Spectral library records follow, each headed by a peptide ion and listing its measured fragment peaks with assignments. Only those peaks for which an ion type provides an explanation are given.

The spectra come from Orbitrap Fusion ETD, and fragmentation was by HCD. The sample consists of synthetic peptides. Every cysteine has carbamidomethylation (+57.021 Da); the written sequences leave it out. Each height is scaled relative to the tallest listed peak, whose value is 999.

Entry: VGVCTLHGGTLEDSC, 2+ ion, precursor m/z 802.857
#1 (110.071 77) imm H
#2 (129.102 61) a2
#3 (133.043 158) imm C(cam)
#4 (179.048 999) y1
#5 (248.070 56) y2-H2O
#6 (266.080 594) y2
#7 (363.099 177) y3-H2O
#8 (381.108 147) y3
#9 (670.331 80) b13++
#10 (739.388 50) a7
#11 (767.391 180) b7
#12 (793.869 61) prec-H2O++
#13 (824.417 88) b8
#14 (957.369 59) y9-H2O
#15 (964.465 57) b10-H2O
#16 (975.390 92) y9
#17 (982.479 203) b10
#18 (1077.556 63) b11-H2O
#19 (1088.473 71) y10
#20 (1095.577 196) b11
#21 (1171.510 70) y11-H2O
#22 (1189.528 81) y11
#23 (1224.599 294) b12
#24 (1339.647 251) b13
#25 (1349.565 82) y12
#26 (1426.681 82) b14
Estimated confidence: 0.99

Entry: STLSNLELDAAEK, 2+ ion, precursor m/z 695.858
#1 (129.102 210) y1-H2O
#2 (130.086 52) y1-NH3
#3 (143.081 66) internal-AA
#4 (147.112 210) y1
#5 (161.092 167) a2
#6 (171.076 116) b2-H2O
#7 (173.128 72) internal-LS-CO
#8 (189.086 328) b2
#9 (197.128 147) internal-TL-H2O
#10 (201.123 157) internal-LS
#11 (202.082 48) internal-SN
#12 (215.138 110) internal-TL
#13 (228.133 69) internal-NL
#14 (258.144 59) y2-H2O
#15 (276.154 67) y2
#16 (284.160 461) b3-H2O
#17 (297.155 45) internal-LSN-H2O
#18 (302.170 56) b3
#19 (315.165 178) internal-LSN
#20 (347.191 67) y3
#21 (389.202 46) b4
#22 (418.230 284) y4
#23 (533.253 234) y5
#24 (616.325 48) b6
#25 (646.338 350) y6
#26 (757.372 66) y7-H2O
#27 (775.382 790) y7
#28 (888.465 459) y8
#29 (889.456 57) y8 M+1
#30 (985.486 58) y9-NH3
#31 (1002.503 432) y9
#32 (1072.512 125) y10-NH3
#33 (1089.540 999) y10
#34 (1202.624 243) y11
Estimated confidence: 0.99